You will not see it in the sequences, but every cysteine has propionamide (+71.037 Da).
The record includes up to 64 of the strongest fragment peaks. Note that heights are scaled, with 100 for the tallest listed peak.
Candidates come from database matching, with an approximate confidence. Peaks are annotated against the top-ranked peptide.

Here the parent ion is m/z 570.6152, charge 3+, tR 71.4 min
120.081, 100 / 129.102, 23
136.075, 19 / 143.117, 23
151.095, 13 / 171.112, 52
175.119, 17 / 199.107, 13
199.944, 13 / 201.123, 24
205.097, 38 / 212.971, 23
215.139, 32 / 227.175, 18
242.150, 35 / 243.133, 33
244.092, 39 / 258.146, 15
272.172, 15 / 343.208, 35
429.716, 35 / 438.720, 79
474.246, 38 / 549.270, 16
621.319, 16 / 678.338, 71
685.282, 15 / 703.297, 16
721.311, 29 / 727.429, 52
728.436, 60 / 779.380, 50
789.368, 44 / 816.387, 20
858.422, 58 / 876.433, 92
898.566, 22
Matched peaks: 175.119: y1 +R, 272.172: y2 +P, 343.208: y3 +A, 474.246: y4 +M, 621.319: y5 +F, 678.338: y6 +G, 779.380: y7 +T, 876.433: y8 +P, 438.720: y8^2, 205.097: b2 +FG, 549.270: b6, 721.311: b8 +GD, 858.422: y8-18, 429.716: y8-18^2, 703.297: b8-18, 816.387: b9-18, 143.117: internal-VA-28, 171.112: internal-VA, 199.107: internal-PT, 244.092: internal-AGD, 258.146: internal-SVA, 120.081: imm. F
Peptide candidates:
* FGSSVAGDIPTGFMAPR [near certain, 99%]
Modifications: none
Calculated monoisotopic mass: 1708.8243 Da
Matched intensity: 67%
Protein's organism: Bos taurus
Observed mass: 1708.824 Da
Order taken from the database: F1-G2, S3-A6, G7-D8

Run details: The sample was sourced from Bos taurus. Sample details: strain: German Holstein; material: kidney cortex and medulla; medium: total mixed ration, 15% crude protein. Digestion enzyme: trypsin. Acquisition was done on Q Exactive HF.